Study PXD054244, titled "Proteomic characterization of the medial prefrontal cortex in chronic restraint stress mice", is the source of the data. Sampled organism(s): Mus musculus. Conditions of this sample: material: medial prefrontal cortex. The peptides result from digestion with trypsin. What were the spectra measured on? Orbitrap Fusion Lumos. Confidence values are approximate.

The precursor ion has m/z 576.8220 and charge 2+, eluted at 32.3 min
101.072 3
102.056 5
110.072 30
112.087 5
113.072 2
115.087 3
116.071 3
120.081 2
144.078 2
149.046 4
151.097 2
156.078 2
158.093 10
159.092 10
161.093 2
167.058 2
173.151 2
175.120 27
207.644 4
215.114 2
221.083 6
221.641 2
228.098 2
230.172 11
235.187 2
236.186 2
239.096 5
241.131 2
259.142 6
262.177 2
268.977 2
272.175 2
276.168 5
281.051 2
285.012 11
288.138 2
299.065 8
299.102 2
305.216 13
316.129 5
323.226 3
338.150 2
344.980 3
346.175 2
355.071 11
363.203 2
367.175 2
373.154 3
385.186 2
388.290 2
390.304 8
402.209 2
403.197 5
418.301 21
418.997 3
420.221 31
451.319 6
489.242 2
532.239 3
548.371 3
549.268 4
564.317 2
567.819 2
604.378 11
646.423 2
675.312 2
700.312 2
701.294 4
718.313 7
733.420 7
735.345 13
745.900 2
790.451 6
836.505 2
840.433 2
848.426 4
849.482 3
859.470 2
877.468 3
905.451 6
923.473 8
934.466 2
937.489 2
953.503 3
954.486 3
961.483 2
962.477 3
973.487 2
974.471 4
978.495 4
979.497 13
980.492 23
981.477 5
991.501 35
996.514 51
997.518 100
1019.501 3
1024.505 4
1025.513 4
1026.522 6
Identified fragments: 420.221 -> y4, 175.120 -> y1, 418.301 -> b1, 735.345 -> y6, 305.216 -> tag ion, 604.378 -> b2, 159.092 -> imm(W), 158.093 -> y1-NH3, 390.304 -> a1, 718.313 -> y6-NH3, 733.420 -> b3, 790.451 -> b4, 259.142 -> y2-NH3, 112.087 -> imm(R-NH3), 403.197 -> y4-NH3, 102.056 -> imm(E), 276.168 -> y2, 549.268 -> y5, 373.154 -> internal WEG, 849.482 -> a5, 877.468 -> b5, 532.239 -> y5-NH3, 859.470 -> b5-H2O, 402.209 -> y4-H2O, 363.203 -> y3, 346.175 -> y3-NH3, 567.819 -> p-H2O^2
Hits:
1) [TMTpro]-IWEGSTR (secure, 99%)
Modifications: a TMTpro tag on the N-terminus
Molecular formula: C45[13C]7H82N12[15N]2O15
Error: +3.0 ppm
Share of listed intensity explained: 31%
From protein: Protein kinase C delta type (Prkcd, P28867)
Residues: 335-341
Organism: Mus musculus
Measured neutral mass: 1151.629 Da
Residues the ladder does not order: none